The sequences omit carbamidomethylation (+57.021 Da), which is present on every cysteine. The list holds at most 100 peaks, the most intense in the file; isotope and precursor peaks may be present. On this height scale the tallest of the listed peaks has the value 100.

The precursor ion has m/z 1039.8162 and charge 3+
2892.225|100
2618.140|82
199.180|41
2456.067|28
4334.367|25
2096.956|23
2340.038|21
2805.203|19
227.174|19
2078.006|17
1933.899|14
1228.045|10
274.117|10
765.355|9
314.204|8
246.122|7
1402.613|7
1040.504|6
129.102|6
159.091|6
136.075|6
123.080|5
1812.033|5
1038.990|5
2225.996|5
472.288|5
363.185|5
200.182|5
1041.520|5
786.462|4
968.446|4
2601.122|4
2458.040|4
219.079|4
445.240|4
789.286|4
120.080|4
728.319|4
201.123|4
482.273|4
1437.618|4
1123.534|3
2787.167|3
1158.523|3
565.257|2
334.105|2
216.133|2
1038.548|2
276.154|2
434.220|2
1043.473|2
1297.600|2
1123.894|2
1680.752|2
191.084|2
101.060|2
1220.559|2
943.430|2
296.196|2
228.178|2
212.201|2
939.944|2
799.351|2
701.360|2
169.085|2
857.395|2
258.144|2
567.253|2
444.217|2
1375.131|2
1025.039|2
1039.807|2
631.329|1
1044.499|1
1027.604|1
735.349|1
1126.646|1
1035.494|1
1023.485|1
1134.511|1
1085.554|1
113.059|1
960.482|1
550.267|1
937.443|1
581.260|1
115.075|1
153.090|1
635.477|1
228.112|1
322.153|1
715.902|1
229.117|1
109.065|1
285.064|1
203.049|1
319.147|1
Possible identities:
#1 LISWYDNEYGYSNRVVDLMAYMASKE: high, 99%
Modified residues: none
Error: +0.3 ppm
Matched intensity: 49%
Bonds covered: 17 of 25
Order not fixed by the main ion series: G10-Y11, S12-V16, L18-M19, K25-E26
Ions assigned: 2618.140: y22 | 199.180: a2 | 2096.956: y18 | 2340.038: y20 | 227.174: b2 | 1933.899: y17 | 1228.045: y21 2+ | 274.117: SW internal | 314.204: b3 | 246.122: SW-CO internal | 1402.613: y23 2+ | 159.091: Imm-W | 136.075: Imm-Y | 2225.996: y19 | 363.185: y3 | 200.182: a2 isotope | 2601.122: y22-NH3 | 728.319: y6 | 201.123: IS internal | 482.273: b4-H2O | 1437.618: y24-NH3 2+ | 2787.167: y23-NH3 | 1158.523: y10 | 565.257: y5 | 216.133: SK internal | 276.154: y2 | 434.220: y4 | 1043.473: y9 | 296.196: b3-H2O | 228.178: b2 isotope | 799.351: y7 | 857.395: y15 2+ | 258.144: y2-H2O | 1039.807: precursor 3+ | 229.117: DL internal

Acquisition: Organisms in this study: Homo sapiens and Mus musculus. The sample: method: HCD, Orbitrap MS/MS peak list (MaxQuant). Protein digestion was performed with trypsin. Note that fragments of known charge are reported as if singly charged.